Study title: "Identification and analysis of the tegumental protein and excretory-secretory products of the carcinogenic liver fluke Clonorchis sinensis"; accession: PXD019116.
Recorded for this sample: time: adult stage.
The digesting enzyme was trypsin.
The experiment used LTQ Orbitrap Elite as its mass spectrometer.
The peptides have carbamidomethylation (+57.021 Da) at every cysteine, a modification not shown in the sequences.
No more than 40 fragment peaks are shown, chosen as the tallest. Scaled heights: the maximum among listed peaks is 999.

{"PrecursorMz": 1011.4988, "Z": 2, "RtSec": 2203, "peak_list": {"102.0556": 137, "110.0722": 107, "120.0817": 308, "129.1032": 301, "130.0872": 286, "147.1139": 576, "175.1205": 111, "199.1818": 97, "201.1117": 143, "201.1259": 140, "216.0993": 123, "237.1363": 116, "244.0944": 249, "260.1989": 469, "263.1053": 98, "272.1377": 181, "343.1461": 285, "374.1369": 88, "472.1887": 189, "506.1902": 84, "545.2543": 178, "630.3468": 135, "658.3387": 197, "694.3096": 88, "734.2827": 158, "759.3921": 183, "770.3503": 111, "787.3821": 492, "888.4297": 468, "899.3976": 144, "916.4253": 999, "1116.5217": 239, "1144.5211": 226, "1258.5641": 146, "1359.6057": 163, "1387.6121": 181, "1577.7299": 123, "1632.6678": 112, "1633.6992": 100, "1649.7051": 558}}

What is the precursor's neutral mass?
The m/z less the proton mass (1.00728), all multiplied by 2, is 2020.983 Da.

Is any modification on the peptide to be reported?
None.

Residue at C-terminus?
K = lysine.

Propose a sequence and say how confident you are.
* RDLCLEEPMNEFDILK | 0.99

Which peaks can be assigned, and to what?
m/z 102.0556: Imm-E
m/z 120.0817: Imm-F
m/z 129.1032: y1-H2O
m/z 130.0872: y1-NH3
m/z 147.1139: y1
m/z 216.0993: int. NE-CO
m/z 244.0944: int. NE
m/z 260.1989: y2
m/z 263.1053: int. FD
m/z 272.1377: b2
m/z 343.1461: int. PMN
m/z 472.1887: int. EPMN
m/z 506.1902: int. NEFD
m/z 545.2543: b4
m/z 630.3468: a5
m/z 658.3387: b5
m/z 694.3096: b11^2
m/z 734.2827: int. PMNEFD
m/z 759.3921: a6
m/z 770.3503: b6-NH3
m/z 787.3821: b6
m/z 888.4297: a7
m/z 899.3976: b7-NH3
m/z 916.4253: b7
m/z 1116.5217: a9
m/z 1144.5211: b9
m/z 1258.5641: b10
m/z 1359.6057: a11
m/z 1387.6121: b11
m/z 1632.6678: b13-NH3
m/z 1649.7051: b13

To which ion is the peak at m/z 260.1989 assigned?
m/z 260.1989 is assigned as y2, that is, the last 2 residues (LK), charge 1+.